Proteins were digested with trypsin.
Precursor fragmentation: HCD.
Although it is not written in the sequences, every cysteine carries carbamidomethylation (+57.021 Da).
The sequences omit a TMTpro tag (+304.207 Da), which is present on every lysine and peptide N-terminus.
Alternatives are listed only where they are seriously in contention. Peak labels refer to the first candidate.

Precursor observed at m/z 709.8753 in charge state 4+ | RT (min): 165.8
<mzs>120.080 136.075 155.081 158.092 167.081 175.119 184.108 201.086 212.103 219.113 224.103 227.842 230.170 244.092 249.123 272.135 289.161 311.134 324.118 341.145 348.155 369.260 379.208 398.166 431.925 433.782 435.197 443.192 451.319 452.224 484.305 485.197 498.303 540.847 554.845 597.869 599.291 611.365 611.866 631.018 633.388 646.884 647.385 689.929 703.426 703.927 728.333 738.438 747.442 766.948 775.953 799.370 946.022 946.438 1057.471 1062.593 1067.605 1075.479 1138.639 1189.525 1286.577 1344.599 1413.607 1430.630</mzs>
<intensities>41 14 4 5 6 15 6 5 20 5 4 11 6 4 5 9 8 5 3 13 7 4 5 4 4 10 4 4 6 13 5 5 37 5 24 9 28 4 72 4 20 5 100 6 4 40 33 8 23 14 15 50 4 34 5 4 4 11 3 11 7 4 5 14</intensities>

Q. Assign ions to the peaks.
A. 120.080 Imm-F, 136.075 Imm-Y, 155.081 int(GP), 158.092 y1-NH3, 175.119 y1, 184.108 int(PN-CO), 201.086 int(AE), 212.103 int(PN), 219.113 int(FA), 244.092 int(NE), 272.135 y2-NH3, 289.161 y2, 341.145 int(PNE), 348.155 int(EFA), 369.260 b1(2+), 398.166 int(GPNE), 433.782 b2(2+), 435.197 y3-NH3, 452.224 y3, 498.303 b3(2+), 554.845 b4(2+), 599.291 y4, 611.866 b5(2+), 647.385 b6(2+), 703.927 b7(2+), 728.333 y5, 738.438 b8-H2O(2+), 747.442 b8(2+), 766.948 b9-H2O(2+), 775.953 b9(2+), 799.370 y6, 946.022 b12(2+), 946.438 y7, 1057.471 y8-H2O, 1075.479 y8, 1189.525 y9, 1286.577 y10, 1413.607 y12-NH3, 1430.630 y12

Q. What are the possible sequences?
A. KEELNAISGPNEFAEFYNR
Confidence in the match: near certain

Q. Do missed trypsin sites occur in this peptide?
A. After K1; 1 in total.